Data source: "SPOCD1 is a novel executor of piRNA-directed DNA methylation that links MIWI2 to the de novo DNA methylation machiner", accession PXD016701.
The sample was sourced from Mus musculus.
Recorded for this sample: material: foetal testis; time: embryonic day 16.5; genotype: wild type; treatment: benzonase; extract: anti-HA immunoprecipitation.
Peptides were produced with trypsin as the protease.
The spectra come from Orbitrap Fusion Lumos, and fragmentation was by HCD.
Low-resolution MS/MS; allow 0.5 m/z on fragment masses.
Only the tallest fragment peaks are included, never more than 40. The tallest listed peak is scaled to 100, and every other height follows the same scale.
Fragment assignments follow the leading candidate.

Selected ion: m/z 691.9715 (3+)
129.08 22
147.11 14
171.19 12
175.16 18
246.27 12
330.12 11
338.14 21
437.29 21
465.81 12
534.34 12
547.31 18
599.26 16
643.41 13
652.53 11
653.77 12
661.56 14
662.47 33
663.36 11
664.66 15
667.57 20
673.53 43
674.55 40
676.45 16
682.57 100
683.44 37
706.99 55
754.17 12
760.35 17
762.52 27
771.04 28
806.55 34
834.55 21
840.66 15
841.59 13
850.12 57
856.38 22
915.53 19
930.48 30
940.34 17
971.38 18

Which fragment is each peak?
175.16 y1 +R; 760.35 y7; 437.29 y8 2+ +L; 930.48 y9 +G; 547.31 y10 2+ +Y; 706.99 y13 2+ +GFD; 771.04 y14 2+ +Q; 806.55 y15 2+ +A; 850.12 y16 2+ +S; 129.08 b2 +GA; 534.34 b6; 662.47 b7 +Q; 330.12 y3-NH3; 465.81 y9 2+ or y13-H2O 3+; 663.36 b7 13C

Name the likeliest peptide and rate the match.
GASC[+57.0215]SAQGFDYGLGNNKGDR, 0.99

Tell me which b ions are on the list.
b2, b6 and b7.

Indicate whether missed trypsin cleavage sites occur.
1 (after K17).

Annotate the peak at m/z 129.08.
m/z 129.08 = b2; the first 2 residues (GA), charge 1+.